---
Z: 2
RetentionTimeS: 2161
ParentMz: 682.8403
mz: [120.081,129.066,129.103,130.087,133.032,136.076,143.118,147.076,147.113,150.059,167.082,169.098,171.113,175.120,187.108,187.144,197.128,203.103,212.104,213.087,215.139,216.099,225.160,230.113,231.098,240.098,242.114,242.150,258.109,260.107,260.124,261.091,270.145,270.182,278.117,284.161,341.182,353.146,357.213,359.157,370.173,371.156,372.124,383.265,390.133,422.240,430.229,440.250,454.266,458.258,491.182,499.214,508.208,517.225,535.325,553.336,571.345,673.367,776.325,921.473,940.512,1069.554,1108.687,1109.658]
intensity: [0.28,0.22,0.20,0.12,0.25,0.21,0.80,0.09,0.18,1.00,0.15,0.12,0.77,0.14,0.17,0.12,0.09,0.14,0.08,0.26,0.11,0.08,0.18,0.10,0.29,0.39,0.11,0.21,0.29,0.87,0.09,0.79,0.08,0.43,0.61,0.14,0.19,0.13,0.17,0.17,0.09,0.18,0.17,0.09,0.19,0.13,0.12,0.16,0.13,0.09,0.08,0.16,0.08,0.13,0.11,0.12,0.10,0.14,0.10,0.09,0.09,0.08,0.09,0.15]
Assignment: GLVSTLQSATEQM, probability 99%
Modified residues: none; Chemical formula: C56H97N15O22S; Precursor error: +0.5 ppm; From protein: Enhancer of mRNA-decapping protein 4 (EDC4, Q6P2E9); Position in protein: 1176-1188; Termini: one end was not made by the enzyme; Residues whose order the peaks leave open: G1-L2, Q7-A9, T10-E11
Marked peaks:
- 150.06: y1
- 260.11: y2-18
- 143.12: a2
- 261.09: y2-17
- 171.11: b2
- 278.12: y2
- 270.18: b3
- 240.10: internal EQ-18
- 231.10: internal TE
- 258.11: internal EQ
- 213.09: internal TE-18
- 242.15: internal LQ
- 390.13: y3-17
- 357.21: b4
- 359.16: internal TEQ
- 187.11: internal VS
- 440.25: b5-18
- 203.10: internal TE-28
- 430.23: internal STLQ
- 553.34: b6-18
- 169.10: internal VS-18
- 187.14: internal TL-28
- 242.11: internal SAT-18
- 215.14: internal TL
- 776.33: y7-18
- 230.11: internal EQ-28
- 571.35: b6
- 197.13: internal TL-18
- 260.12: internal SAT
- 940.51: b10-18
- 458.26: b5
- 491.18: y4-17
- 508.21: y4
- 216.10: internal QS
- 1069.55: b11-18

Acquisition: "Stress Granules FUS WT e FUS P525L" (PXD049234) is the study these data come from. Sampled organism(s): Homo sapiens. The study characterises the protein content of stress granules in a neural human cell model carrying wild-type FUS or the ALS-linked FUS P525L mutant. Stress granules induced by arsenite were immunoprecipitated through GFP-tagged G3BP1, with beads-only controls, in triplicate. The sample: material: stress granule immunoprecipitate; genotype: FUS wild type; treatment: anti-GFP pull-down (GFP-G3BP1); stress: sodium arsenite 0.5 mM. The proteins underwent trypsin digestion. Recorded with HCD fragmentation (instrument: Orbitrap Exploris 480).